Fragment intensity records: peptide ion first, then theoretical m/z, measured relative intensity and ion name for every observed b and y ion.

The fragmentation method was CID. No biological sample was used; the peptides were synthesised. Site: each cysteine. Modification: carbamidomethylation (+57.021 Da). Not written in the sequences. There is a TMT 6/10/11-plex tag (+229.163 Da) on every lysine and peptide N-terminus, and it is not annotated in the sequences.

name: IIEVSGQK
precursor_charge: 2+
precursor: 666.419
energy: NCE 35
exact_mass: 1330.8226
x: [343.254,376.276,456.338,504.334,561.356,585.381,648.388,684.449,747.456,771.481,828.503,876.499,956.561,989.583]
h: [680,260,400,100,400,970,830,360,700,260,80,620,150,1000]
annotation: ["b_1+","y_1+","b_2+","y_2+","y_3+","b_3+","y_4+","b_4+","y_5+","b_5+","b_6+","y_6+","b_7+","y_7+"]

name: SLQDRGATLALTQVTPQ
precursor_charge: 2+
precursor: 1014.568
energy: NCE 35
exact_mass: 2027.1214
x: [345.177,430.286,558.345,621.854,673.352,678.386,728.920,792.949,829.473,842.483,893.007,941.533,957.531,1058.579,1171.663,1242.700,1355.764,1456.832,1584.891,1683.959,1785.007]
h: [20,10,10,30,120,50,70,370,20,550,1000,40,30,20,60,70,200,50,30,80,150]
annotation: ["y_3+","b_2+","b_3+","b_10++","y_6+","y_13++","b_12++","b_13++","b_5+","b_14++","b_15++","b_16++","b_7+","b_8+","b_9+","b_10+","y_13+","b_12+","b_13+","b_14+","b_15+"]

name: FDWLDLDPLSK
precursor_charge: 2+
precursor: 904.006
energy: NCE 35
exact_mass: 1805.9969
x: [376.276,377.239,463.308,492.266,576.392,673.445,678.345,715.890,788.472,791.429,906.456,1016.583,1019.540,1129.667,1134.567,1315.746,1344.704,1430.773,1431.736]
h: [80,50,60,220,10,1000,80,100,50,90,40,60,50,30,670,120,20,40,40]
annotation: ["y_1+","b_1+","y_2+","b_2+","y_3+","y_4+","b_3+","y_10++","y_5+","b_4+","b_5+","y_7+","b_6+","y_8+","b_7+","y_9+","b_9+","y_10+","b_10+"]

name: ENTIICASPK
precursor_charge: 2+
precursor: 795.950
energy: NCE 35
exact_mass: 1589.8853
x: [359.213,376.276,473.328,560.361,574.303,616.847,631.398,687.387,800.472,904.512,960.502,1017.596,1031.539,1118.644,1215.624,1232.687]
h: [110,210,1000,240,340,10,160,600,190,480,190,140,210,400,20,110]
annotation: ["b_1+","y_1+","y_2+","y_3+","b_3+","y_9++","y_4+","b_4+","b_5+","y_6+","b_6+","y_7+","b_7+","y_8+","b_9+","y_9+"]

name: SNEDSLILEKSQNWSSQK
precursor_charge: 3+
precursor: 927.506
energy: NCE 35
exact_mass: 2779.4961
x: [376.276,504.334,560.288,591.366,675.315,678.398,762.347,775.938,794.453,837.969,840.459,864.478,875.431,897.002,901.999,953.544,959.020,978.521,988.515,1052.060,1053.602,1095.576,1101.599,1106.579,1111.115,1175.636,1193.611,1203.121,1230.641,1232.658]
h: [250,83,167,167,833,250,83,500,333,167,167,250,333,417,333,83,417,250,250,167,1000,83,167,167,250,83,333,167,167,83]
annotation: ["y_1+","y_2+","b_3+","y_3+","b_4+","y_4+","b_5+","y_9++","b_10++","b_11++","y_10++","y_5+","b_6+","y_11++","b_12++","y_12++","b_13++","y_6+","b_7+","b_14++","y_14++","b_15++","b_8+","y_7+","y_15++","y_16++","y_8+","b_17++","b_9+","y_17++"]

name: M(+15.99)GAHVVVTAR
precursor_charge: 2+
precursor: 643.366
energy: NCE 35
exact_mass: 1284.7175
x: [246.156,273.174,322.708,347.204,371.199,377.206,391.238,420.734,434.227,446.272,470.268,505.264,520.792,545.341,556.310,741.392,781.468,840.460,852.505,909.526,939.528,1040.576,1111.613]
h: [120,30,20,190,290,350,20,290,150,270,970,560,210,330,150,400,440,250,160,1000,660,120,220]
annotation: ["y_2+","y_5++","y_6++","y_3+","b_5++","b_1+","y_7++","b_6++","b_2+","y_4+","b_7++","b_3+","b_8++","y_5+","b_9++","b_5+","y_7+","b_6+","y_8+","y_9+","b_7+","b_8+","b_9+"]

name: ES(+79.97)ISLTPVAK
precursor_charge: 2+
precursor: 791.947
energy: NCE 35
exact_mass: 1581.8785
x: [359.213,372.744,376.276,429.287,447.313,472.803,526.211,529.345,546.381,639.295,643.434,726.327,744.482,839.411,857.566,940.459,944.598,1037.512,1057.682,1136.580,1207.617,1224.680]
h: [180,10,390,50,210,60,100,50,130,80,1000,120,770,70,320,50,730,10,420,50,80,50]
annotation: ["b_1+","y_5++","y_1+","y_6++","y_2+","y_7++","b_2+","y_8++","y_3+","b_3+","y_4+","b_4+","y_5+","b_5+","y_6+","b_6+","y_7+","b_7+","y_8+","b_8+","b_9+","y_9+"]

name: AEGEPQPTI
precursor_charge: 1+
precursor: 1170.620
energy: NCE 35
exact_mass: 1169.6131
x: [330.202,430.250,487.271,555.314,616.314,713.367,841.425,870.420,938.478,1039.526]
h: [10,150,110,70,1000,80,970,20,30,220]
annotation: ["y_3+","b_2+","b_3+","y_5+","b_4+","b_5+","b_6+","y_8+","b_7+","b_8+"]

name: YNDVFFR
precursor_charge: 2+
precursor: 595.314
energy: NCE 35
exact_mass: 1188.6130
x: [175.119,322.187,393.234,469.256,507.276,568.324,622.303,683.351,721.372,797.394,868.440,1015.509]
h: [40,20,40,20,70,1000,990,60,140,50,200,180]
annotation: ["y_1+","y_2+","b_1+","y_3+","b_2+","y_4+","b_3+","y_5+","b_4+","y_6+","b_5+","b_6+"]